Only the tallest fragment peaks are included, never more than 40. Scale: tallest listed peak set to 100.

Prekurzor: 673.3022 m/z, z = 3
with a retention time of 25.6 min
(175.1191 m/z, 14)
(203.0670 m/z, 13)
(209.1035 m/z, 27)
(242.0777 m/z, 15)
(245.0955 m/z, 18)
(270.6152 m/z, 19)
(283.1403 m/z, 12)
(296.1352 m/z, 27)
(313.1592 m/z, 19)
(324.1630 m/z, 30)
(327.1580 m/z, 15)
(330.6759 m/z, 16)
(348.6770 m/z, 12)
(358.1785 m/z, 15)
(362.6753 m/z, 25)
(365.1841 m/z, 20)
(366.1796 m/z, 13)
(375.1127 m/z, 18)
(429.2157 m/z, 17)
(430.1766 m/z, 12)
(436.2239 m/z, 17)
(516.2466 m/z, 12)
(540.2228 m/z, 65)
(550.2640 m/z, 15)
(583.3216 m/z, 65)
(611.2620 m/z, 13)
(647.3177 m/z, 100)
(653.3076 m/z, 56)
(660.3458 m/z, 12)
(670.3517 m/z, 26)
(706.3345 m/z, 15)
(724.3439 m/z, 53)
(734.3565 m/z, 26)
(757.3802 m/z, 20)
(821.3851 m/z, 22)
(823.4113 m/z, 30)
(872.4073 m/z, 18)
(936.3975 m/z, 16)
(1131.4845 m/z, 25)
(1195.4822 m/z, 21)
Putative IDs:
* AHSPM[Oxidation]IAVGSDDSSPNAM[Oxidation]AK (99%)
Modified residues: oxidation on M5 and oxidation on M18 | Chemical formula: C81H132N24O32S2 | Error: -1.6 ppm | Share of listed intensity explained: 87% | Bonds covered: 12 of 19 | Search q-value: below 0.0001 | Measured neutral mass: 2016.885 Da | Residues the ladder does not order: A1-H2, P4-M5, G9-D12, M18-K20
Peaks accounted for: 647.32 is y6, 583.32 is y6-CH4SO, 540.22 is b5, 653.31 is b6, 724.34 is b7, 324.16 is y6²⁺, 823.41 is b8, 209.10 is b2, 296.14 is b3, 734.36 is y7, 670.35 is y7-CH4SO, 362.68 is b7²⁺, 1131.48 is y12-CH4SO, 821.39 is y8, 1195.48 is y12, 757.38 is y8-CH4SO, 365.18 is y3, 270.62 is b5²⁺, 245.10 is int PM[Oxidation], 375.11 is int GSDD, 872.41 is y9-CH4SO, 429.22 is int PM[Oxidation]IA, 436.22 is y4, 327.16 is b6²⁺, 358.18 is int PM[Oxidation]I, 706.33 is b7-H2O, 550.26 is y5, 203.07 is int SD, 660.35 is b7-CH4SO, 283.14 is int PNA, 430.18 is int PNAM[Oxidation]

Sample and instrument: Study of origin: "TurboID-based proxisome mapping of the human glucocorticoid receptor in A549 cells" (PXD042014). Sample species: Homo sapiens. Recorded for this sample: strain: A549; material: cells; extract: streptavidin pull-down of biotinylated proteins. The proteins underwent trypsin digestion. Setup: Q Exactive HF, HCD.